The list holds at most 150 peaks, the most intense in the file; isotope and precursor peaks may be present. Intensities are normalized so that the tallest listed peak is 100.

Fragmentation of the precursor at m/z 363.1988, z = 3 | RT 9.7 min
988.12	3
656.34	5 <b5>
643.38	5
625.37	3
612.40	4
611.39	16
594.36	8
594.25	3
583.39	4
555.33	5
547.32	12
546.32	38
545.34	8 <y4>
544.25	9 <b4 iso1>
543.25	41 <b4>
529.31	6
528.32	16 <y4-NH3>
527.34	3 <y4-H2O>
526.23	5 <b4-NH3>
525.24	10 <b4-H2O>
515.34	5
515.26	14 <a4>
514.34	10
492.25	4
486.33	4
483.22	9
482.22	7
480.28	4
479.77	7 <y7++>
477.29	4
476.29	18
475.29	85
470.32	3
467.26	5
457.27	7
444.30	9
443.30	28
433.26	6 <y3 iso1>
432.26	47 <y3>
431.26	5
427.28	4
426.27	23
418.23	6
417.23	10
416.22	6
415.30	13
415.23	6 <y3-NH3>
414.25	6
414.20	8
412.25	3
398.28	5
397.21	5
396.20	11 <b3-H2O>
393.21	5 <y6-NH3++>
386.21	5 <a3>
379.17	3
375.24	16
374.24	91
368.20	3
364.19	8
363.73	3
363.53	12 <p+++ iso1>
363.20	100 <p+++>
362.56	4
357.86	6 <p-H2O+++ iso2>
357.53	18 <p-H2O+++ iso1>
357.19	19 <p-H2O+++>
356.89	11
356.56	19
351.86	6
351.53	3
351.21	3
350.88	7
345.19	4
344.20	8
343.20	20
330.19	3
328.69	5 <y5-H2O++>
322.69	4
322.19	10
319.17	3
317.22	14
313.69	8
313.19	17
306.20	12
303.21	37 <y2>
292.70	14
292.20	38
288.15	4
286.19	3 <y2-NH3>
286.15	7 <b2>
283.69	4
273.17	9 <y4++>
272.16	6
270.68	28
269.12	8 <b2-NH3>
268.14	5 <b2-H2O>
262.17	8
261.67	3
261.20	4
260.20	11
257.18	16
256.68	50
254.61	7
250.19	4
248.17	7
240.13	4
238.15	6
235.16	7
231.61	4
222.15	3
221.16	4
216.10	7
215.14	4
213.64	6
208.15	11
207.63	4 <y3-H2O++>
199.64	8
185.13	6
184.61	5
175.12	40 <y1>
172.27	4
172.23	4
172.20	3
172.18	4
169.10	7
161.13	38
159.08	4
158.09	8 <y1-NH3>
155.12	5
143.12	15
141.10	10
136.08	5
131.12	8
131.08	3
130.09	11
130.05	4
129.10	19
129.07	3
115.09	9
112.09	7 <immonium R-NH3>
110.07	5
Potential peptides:
1. ERQELEKR - confident, 99%
PTMs: none | Molecular formula: C44H78N16O16 | Theoretical neutral mass: 1086.5782 Da | Precursor mass error: -3.3 ppm | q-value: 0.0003 | Protein: Targeting protein for Xklp2 (TPX2, Q9ULW0) | Residues: 670-677 | Taxon: Homo sapiens | Neutral mass: 1086.575 Da | Residues whose order the peaks leave open: Q3-E4

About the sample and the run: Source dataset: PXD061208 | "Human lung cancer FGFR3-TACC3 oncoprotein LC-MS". The sample under study is from Homo sapiens. The digesting enzyme was trypsin. MS instrument: Orbitrap Exploris 480 | fragmentation: HCD.